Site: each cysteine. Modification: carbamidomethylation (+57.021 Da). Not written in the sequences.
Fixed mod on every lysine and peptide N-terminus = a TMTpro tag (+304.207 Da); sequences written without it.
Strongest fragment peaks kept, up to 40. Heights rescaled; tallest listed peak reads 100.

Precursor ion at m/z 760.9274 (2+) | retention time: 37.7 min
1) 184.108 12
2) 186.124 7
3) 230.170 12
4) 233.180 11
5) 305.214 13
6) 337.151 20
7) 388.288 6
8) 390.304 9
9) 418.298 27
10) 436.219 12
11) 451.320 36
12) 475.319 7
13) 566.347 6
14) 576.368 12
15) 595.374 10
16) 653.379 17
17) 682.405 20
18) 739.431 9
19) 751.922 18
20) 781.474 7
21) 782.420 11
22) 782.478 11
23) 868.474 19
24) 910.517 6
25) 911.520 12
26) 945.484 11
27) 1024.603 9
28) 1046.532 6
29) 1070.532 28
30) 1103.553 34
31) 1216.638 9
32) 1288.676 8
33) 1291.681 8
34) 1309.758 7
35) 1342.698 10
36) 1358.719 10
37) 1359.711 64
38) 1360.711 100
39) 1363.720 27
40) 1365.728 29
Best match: LGTYESDK
Estimated confidence: almost certain
Other contenders: none close
Modifications: only the fixed ones | Elemental formula: C55[13C]14H111N11[15N]4O22 | Theoretical neutral mass: 1519.8379 Da | Precursor error: +1.5 ppm | Explained intensity: 38% | Cleavages seen: 7 of 7 | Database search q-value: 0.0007 | Protein match: WD repeat and FYVE domain-containing protein 3 (Wdfy3, Q6VNB8) | Residues: 3043-3050 | Species: Mus musculus
Interpreted peaks:
cleaved tag	305.214
a1	390.304
b1	418.298
y1	451.320
b2	475.319
y2	566.347
b3	576.368
y3	653.379
b4	739.431
precursor-H2O^2	751.922
y4	782.420
b5	868.474
y5	945.484
y6	1046.532
b7	1070.532
y7	1103.553

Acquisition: Derived from Mus musculus. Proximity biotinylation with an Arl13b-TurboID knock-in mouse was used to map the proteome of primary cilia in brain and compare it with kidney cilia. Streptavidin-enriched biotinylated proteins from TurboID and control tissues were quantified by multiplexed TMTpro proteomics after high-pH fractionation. Sample conditions: extract: streptavidin-enriched biotinylated proteins; fraction: fraction 4. Proteins were subjected to digestion with trypsin. Fragmentation type: HCD.